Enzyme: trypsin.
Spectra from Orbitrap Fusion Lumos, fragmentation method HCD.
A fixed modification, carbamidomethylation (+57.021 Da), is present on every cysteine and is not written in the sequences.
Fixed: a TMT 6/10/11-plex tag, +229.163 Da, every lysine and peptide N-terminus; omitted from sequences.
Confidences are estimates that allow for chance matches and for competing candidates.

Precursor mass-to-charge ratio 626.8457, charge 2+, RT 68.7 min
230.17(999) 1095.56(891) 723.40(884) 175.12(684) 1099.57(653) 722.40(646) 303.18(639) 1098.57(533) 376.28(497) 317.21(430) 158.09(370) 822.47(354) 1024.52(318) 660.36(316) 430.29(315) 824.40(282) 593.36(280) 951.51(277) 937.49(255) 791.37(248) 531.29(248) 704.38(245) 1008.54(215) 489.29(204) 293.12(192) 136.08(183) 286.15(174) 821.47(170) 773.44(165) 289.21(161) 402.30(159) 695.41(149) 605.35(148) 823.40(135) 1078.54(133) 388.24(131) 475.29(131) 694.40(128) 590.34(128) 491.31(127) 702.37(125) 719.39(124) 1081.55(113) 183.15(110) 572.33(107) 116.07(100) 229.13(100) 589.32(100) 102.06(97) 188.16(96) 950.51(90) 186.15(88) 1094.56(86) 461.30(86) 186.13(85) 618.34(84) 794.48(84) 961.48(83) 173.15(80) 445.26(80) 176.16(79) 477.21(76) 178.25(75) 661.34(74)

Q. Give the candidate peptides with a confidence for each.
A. SIYEVEGAR (very strong)

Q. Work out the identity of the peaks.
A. y1 at 175.12, y3 at 303.18, y5 at 531.29, y7 at 823.40, b1 at 317.21, b2 at 430.29, b3 at 593.36, b4 at 722.40, b5 at 821.47, b6 at 950.51, y1-NH3 at 158.09, y2-NH3 at 229.13, y3-NH3 at 286.15, b4-H2O at 704.38, a1 at 289.21, a2 at 402.30, a4 at 694.40, immonium E at 102.06, immonium Y at 136.08, whole tag at 230.17

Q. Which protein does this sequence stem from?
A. LL-diaminopimelate aminotransferase (dapL, Q18T09), residues 231 to 239.